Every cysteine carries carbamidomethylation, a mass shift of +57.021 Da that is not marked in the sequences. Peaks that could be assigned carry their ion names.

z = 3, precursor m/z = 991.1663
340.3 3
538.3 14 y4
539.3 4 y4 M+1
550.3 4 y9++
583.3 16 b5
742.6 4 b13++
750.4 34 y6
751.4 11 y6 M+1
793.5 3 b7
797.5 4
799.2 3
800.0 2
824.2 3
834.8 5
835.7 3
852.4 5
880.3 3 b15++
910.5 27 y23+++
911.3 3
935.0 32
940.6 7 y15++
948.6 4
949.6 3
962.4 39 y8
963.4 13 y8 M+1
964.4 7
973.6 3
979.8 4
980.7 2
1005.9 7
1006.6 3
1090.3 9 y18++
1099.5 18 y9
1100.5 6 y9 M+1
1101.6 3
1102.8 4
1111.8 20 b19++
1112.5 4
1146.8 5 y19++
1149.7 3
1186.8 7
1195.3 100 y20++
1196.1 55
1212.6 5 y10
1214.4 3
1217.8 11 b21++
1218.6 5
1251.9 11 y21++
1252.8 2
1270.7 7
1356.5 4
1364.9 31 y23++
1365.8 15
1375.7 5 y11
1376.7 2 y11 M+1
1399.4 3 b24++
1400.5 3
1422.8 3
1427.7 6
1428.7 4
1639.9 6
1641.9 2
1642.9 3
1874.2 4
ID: KDPEIPLGELYNNIYIHPDPDYTVR [99%]
Elemental formula: C136H203N33O42
Calculated mass: 2970.4763 Da
Cleavages seen: 14 of 24
Measured neutral mass: 2970.477 Da

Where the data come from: Sample from Magallana gigas. The sample: material: gill mitochondria; extract: phosphoprotein-enriched mitochondrial proteins. Enzyme used for proteolysis: trypsin. Fragment tolerance: 0.5 m/z.